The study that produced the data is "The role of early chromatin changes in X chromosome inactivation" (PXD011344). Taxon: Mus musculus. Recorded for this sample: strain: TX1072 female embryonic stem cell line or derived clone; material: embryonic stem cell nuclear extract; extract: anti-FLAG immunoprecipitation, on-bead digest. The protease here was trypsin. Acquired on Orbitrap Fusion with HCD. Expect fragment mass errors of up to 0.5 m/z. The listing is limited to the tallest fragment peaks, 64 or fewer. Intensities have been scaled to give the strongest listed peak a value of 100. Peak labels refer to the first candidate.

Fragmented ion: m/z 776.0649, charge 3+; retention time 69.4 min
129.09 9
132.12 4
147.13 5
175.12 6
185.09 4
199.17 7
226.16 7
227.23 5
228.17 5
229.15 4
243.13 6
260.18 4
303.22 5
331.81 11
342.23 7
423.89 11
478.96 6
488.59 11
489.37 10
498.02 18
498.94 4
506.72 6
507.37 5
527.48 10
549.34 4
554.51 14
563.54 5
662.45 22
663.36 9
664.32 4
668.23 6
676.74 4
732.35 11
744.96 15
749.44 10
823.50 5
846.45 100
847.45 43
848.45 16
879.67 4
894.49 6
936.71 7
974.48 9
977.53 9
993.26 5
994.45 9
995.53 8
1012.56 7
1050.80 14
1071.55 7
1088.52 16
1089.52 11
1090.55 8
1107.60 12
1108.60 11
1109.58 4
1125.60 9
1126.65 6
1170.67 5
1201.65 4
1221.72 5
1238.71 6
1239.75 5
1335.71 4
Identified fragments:
129.09 b3++
175.12 y1+
303.22 y2+
331.81 y5++
342.23 a4+
423.89 y7++
498.02 b10-H2O++
506.72 b10++
554.51 b11-H2O++
563.54 b11++
662.45 y5+
663.36 y5+ isotope
749.44 y6+
823.50 b8-NH3+
846.45 y7+
847.45 y7+ isotope
894.49 b9-NH3+
974.48 y8+
994.45 b10-H2O+
1088.52 y9+
1089.52 y9+ isotope
1107.60 b11-H2O+
1125.60 b11+
1126.65 b11+ isotope
1201.65 y10+
1221.72 b12-NH3+
1238.71 b12+
1239.75 b12+ isotope
1335.71 b13-NH3+
Plausible peptides:
1) QGAIYHGLATLLNQPSPMMQR	98%
PTMs: none
Chemical formula: C101H164N30O29S2
Calculated mass: 2325.1722 Da
Precursor mass error: +0.3 ppm
Share of listed intensity explained: 61%
Bond coverage: 10 of 20
Species: Mus musculus
Order not shown by the fragments: Q1-A3, I4-T10, P17-M19